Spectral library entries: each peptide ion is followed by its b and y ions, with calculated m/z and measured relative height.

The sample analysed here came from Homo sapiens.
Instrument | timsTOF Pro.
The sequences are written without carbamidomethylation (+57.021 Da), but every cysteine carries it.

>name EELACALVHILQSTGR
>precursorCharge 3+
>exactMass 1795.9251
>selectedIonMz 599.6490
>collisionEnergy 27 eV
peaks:
• 372.177 (51%) = b3
• 505.791 (100%) = y9(2+)
• 597.851 (38%) = y11(2+)
• 661.363 (61%) = y6
• 677.867 (54%) = y12(2+)
• 713.385 (81%) = y13(2+)
• 769.927 (16%) = y14(2+)
• 787.365 (27%) = b7
• 911.506 (73%) = y8
• 1354.726 (14%) = y12

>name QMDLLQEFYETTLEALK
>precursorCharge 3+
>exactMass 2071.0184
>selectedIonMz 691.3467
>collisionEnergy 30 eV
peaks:
• 573.361 (84%) = y5
• 674.408 (100%) = y6
• 775.456 (70%) = y7
• 858.403 (100%) = b7
• 904.499 (58%) = y8
• 1005.471 (81%) = b8
• 1067.562 (80%) = y9
• 1214.630 (26%) = y10

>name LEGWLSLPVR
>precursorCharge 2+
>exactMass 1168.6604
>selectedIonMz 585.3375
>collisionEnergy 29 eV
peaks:
• 243.134 (47%) = b2
• 300.155 (46%) = b3
• 371.240 (81%) = y3
• 484.324 (43%) = y4
• 486.235 (45%) = b4
• 571.356 (100%) = y5
• 599.319 (38%) = b5
• 684.440 (97%) = y6
• 686.351 (24%) = b6
• 870.520 (27%) = y7
• 927.541 (59%) = y8
• 1056.584 (31%) = y9

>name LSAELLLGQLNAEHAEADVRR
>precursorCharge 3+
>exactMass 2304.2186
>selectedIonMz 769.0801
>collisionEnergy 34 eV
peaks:
• 401.203 (65%) = b4
• 430.288 (33%) = y3
• 514.287 (28%) = b5
• 577.289 (44%) = y10(2+)
• 616.353 (34%) = y5
• 627.371 (35%) = b6
• 740.455 (58%) = b7
• 754.882 (36%) = y13(2+)
• 783.393 (100%) = y14(2+)
• 839.935 (32%) = y15(2+)
• 896.477 (70%) = y16(2+)
• 953.019 (43%) = y17(2+)
• 953.491 (45%) = y8
• 1017.540 (25%) = y18(2+)

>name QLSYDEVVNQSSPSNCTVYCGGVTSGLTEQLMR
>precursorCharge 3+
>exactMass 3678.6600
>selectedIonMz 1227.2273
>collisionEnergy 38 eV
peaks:
• 306.159 (13%) = y2
• 419.243 (41%) = y3
• 607.272 (61%) = b5
• 754.863 (59%) = y14(2+)
• 836.395 (6%) = y15(2+)
• 947.498 (24%) = y8
• 1165.532 (100%) = y21(2+)
• 1176.553 (94%) = b10
• 1209.048 (64%) = y22(2+)
• 1316.594 (35%) = y24(2+)
• 1373.615 (44%) = y25(2+)

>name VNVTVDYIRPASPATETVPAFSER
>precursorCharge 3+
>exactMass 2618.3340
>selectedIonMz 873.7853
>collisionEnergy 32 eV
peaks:
• 214.119 (24%) = b2
• 313.187 (32%) = b3
• 353.680 (16%) = y6(2+)
• 391.194 (9%) = y3
• 403.214 (19%) = y7(2+)
• 414.235 (31%) = b4
• 513.303 (43%) = b5
• 530.793 (17%) = b9(2+)
• 538.262 (17%) = y4
• 568.783 (19%) = y10(2+)
• 609.299 (23%) = y5
• 614.838 (2%) = b11(2+)
• 628.330 (38%) = b6
• 652.828 (45%) = y12(2+)
• 658.354 (35%) = b12(2+)
• 696.344 (29%) = y13(2+)
• 706.352 (100%) = y6
• 706.880 (20%) = b13(2+)
• 742.399 (19%) = b14(2+)
• 780.389 (23%) = y15(2+)
• 791.393 (19%) = b7
• 792.923 (33%) = b15(2+)
• 805.420 (12%) = y7
• 857.444 (22%) = b16(2+)
• 858.439 (62%) = y16(2+)
• 904.477 (14%) = b8
• 906.468 (25%) = y8
• 907.968 (32%) = b17(2+)
• 914.981 (14%) = y17(2+)
• 957.502 (32%) = b18(2+)
• 996.513 (23%) = y18(2+)
• 1035.510 (17%) = y9
• 1054.026 (21%) = y19(2+)
• 1060.579 (10%) = b9
• 1103.561 (27%) = y20(2+)
• 1115.081 (25%) = b21(2+)
• 1136.558 (8%) = y10
• 1154.084 (25%) = y21(2+)
• 1157.631 (5%) = b10
• 1203.619 (13%) = y22(2+)
• 1207.595 (18%) = y11
• 1228.668 (6%) = b11
• 1260.640 (6%) = y23(2+)
• 1304.648 (8%) = y12
• 1391.680 (7%) = y13

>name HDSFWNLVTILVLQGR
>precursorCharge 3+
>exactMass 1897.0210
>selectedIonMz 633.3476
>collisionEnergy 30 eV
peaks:
• 337.140 (69%) = b5(2+)
• 473.283 (35%) = y4
• 487.194 (37%) = b4
• 550.762 (59%) = b9(2+)
• 572.352 (59%) = y5
• 685.436 (37%) = y6
• 787.316 (48%) = b6
• 899.567 (100%) = y8
• 900.400 (22%) = b7
• 998.636 (41%) = y9
• 999.468 (15%) = b8
• 1100.516 (49%) = b9

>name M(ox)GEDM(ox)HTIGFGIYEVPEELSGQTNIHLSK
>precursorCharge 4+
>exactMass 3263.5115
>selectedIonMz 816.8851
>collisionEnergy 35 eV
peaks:
• 234.145 (69%) = y2
• 449.134 (39%) = b4
• 474.184 (49%) = b8(2+)
• 484.288 (74%) = y4
• 499.275 (56%) = y9(2+)
• 502.694 (73%) = b9(2+)
• 542.791 (77%) = y10(2+)
• 576.228 (59%) = b10(2+)
• 596.169 (43%) = b5
• 597.372 (23%) = y5
• 599.333 (61%) = y11(2+)
• 604.739 (100%) = b11(2+)
• 661.281 (57%) = b12(2+)
• 711.415 (16%) = y6
• 742.813 (36%) = b13(2+)
• 776.902 (61%) = y14(2+)
• 807.334 (45%) = b14(2+)
• 812.462 (33%) = y7
• 826.436 (43%) = y15(2+)
• 834.276 (5%) = b7
• 856.868 (64%) = b15(2+)
• 890.957 (41%) = y16(2+)
• 940.521 (16%) = y8
• 947.360 (23%) = b8
• 972.489 (90%) = y17(2+)
• 997.543 (45%) = y9
• 1004.381 (41%) = b9
• 1029.031 (47%) = y18(2+)
• 1084.575 (43%) = y10
• 1090.979 (49%) = b19(2+)
• 1151.450 (41%) = b10
• 1159.587 (34%) = y21(2+)
• 1197.659 (15%) = y11
• 1208.471 (38%) = b11
• 1321.555 (18%) = b12
• 1552.797 (18%) = y14

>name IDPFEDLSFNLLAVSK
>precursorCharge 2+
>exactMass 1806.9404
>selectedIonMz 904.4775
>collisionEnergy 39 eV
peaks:
• 326.171 (100%) = b3
• 404.250 (77%) = y4
• 517.334 (74%) = y5
• 602.282 (86%) = b5
• 830.393 (79%) = b7
• 891.530 (47%) = y8
• 917.425 (61%) = b8
• 1335.715 (95%) = y12

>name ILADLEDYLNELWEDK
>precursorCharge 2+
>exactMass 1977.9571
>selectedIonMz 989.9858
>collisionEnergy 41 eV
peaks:
• 227.175 (54%) = b2
• 262.140 (49%) = y2
• 298.213 (100%) = b3
• 391.182 (92%) = y3
• 413.239 (85%) = b4
• 526.324 (79%) = b5
• 577.262 (69%) = y4
• 655.366 (40%) = b6
• 690.346 (28%) = y5
• 770.393 (62%) = b7
• 819.388 (55%) = y6
• 933.431 (98%) = y7
• 933.456 (53%) = b8
• 1046.515 (34%) = y8
• 1046.540 (42%) = b9
• 1160.583 (33%) = b10
• 1209.579 (59%) = y9
• 1289.626 (43%) = b11
• 1324.606 (4%) = y10
• 1402.710 (9%) = b12
• 1453.648 (28%) = y11
• 1566.732 (39%) = y12
• 1681.759 (31%) = y13

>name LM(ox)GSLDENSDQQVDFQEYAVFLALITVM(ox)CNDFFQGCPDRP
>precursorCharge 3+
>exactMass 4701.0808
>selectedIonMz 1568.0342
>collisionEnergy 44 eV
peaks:
• 272.172 (17%) = y2
• 484.251 (98%) = y4
• 633.291 (75%) = b6
• 644.282 (76%) = y5
• 701.304 (43%) = y6
• 762.334 (36%) = b7
• 829.362 (90%) = y7
• 830.321 (57%) = y13(2+)
• 879.855 (47%) = y14(2+)
• 930.379 (56%) = y15(2+)
• 976.431 (50%) = y8
• 986.921 (51%) = y16(2+)
• 1043.463 (100%) = y17(2+)
• 1078.436 (34%) = b10
• 1123.499 (24%) = y9
• 1209.058 (97%) = y20(2+)
• 1238.526 (37%) = y10
• 1334.553 (65%) = b12

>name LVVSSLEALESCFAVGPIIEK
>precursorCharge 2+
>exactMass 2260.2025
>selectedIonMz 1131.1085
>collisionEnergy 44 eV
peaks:
• 486.292 (49%) = b5
• 599.376 (88%) = y5
• 656.398 (82%) = y6
• 728.419 (24%) = b7
• 755.466 (47%) = y7
• 799.456 (31%) = b8
• 826.503 (35%) = y8
• 912.540 (36%) = b9
• 973.572 (34%) = y9
• 1041.583 (31%) = b10
• 1128.615 (100%) = b11
• 1133.602 (34%) = y10
• 1220.634 (32%) = y11
• 1349.677 (30%) = y12
• 1533.798 (18%) = y14
• 1605.819 (26%) = b15

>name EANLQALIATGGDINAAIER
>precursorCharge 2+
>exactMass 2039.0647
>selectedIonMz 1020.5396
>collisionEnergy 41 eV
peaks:
• 315.130 (38%) = b3
• 428.214 (52%) = b4
• 488.283 (88%) = y4
• 556.273 (48%) = b5
• 559.320 (43%) = y5
• 627.310 (59%) = b6
• 673.363 (77%) = y6
• 740.394 (87%) = b7
• 786.447 (46%) = y7
• 853.478 (100%) = b8
• 901.474 (32%) = y8
• 924.515 (30%) = b9
• 958.495 (57%) = y9
• 1015.517 (48%) = y10
• 1025.563 (48%) = b10
• 1116.564 (33%) = y11
• 1187.601 (66%) = y12
• 1300.686 (13%) = y13
• 1623.834 (45%) = b17